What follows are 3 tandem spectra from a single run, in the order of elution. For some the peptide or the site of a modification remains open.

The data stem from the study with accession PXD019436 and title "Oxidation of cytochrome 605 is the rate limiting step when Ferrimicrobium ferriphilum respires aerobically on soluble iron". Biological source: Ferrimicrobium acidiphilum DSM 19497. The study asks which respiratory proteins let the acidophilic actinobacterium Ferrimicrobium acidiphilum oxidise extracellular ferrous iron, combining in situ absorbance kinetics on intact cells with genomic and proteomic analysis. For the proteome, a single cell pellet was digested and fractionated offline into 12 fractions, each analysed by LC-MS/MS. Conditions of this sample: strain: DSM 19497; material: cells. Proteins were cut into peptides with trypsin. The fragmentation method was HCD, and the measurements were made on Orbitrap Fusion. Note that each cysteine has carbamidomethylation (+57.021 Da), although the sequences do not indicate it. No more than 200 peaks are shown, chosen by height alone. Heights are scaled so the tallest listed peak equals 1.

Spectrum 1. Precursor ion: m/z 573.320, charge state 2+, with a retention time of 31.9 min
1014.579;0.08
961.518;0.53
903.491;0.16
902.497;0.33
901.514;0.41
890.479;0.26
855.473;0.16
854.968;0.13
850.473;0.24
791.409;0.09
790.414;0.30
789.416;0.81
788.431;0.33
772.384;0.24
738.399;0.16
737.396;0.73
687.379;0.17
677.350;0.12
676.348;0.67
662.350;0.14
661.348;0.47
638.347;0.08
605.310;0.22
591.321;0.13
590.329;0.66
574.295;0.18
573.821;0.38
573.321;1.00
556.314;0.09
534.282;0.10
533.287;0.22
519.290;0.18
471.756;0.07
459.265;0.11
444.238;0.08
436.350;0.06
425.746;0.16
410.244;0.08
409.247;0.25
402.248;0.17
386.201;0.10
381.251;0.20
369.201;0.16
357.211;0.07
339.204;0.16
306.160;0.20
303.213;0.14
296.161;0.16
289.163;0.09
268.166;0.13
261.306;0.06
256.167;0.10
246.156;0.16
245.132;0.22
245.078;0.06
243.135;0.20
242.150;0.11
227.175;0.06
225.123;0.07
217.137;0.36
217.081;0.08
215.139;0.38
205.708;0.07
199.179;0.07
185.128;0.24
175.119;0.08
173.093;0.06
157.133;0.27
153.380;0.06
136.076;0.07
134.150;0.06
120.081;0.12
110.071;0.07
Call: AIATIAAIDMR
Probability correct: 0.90
Explained peaks: 573.32: parent^2, 789.42: y(7), 676.35: y(6), 961.52: y(9), 573.82: parent^2 13C, 790.41: y(7) 13C, 157.13: a(2), 890.48: y(8), 185.13: b(2), 605.31: y(5), 306.16: y(2), 339.20: b(4)-H2O, 677.35: y(6) 13C, 256.17: b(3), 534.28: y(4), 175.12: y(1), 357.21: b(4)

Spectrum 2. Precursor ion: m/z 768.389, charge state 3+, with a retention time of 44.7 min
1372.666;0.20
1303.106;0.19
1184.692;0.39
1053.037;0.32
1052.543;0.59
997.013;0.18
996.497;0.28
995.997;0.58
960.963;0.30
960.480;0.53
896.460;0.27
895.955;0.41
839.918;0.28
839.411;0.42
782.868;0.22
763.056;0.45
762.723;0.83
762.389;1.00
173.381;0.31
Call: QALAEIISQ(+0.98)VEALDM(+15.99)DEVRR
Probability correct: 0.75
Explained peaks: 762.39: parent-H2O^3, 762.72: parent-H2O^3 13C, 1052.54: y(18)^2, 996.00: y(17)^2, 960.48: y(16)^2, 763.06: parent-H2O^3 13C2, 839.41: y(14)^2, 895.96: y(15)^2, 1053.04: y(18)^2 13C, 996.50: y(17)^2 13C, 839.92: y(14)^2 13C, 896.46: y(15)^2 13C, 782.87: y(13)^2

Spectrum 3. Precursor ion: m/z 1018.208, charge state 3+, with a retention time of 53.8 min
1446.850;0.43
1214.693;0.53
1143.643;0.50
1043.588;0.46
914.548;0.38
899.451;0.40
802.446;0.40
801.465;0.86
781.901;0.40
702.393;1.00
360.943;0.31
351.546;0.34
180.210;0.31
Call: ITPADVAHLQNSVTDYLATQLVPW(+31.99)LVR
Probability correct: 0.35
Explained peaks: 702.39: y(5), 801.47: y(6), 1214.69: y(10), 1143.64: y(9), 781.90: b(15)^2, 914.55: y(7)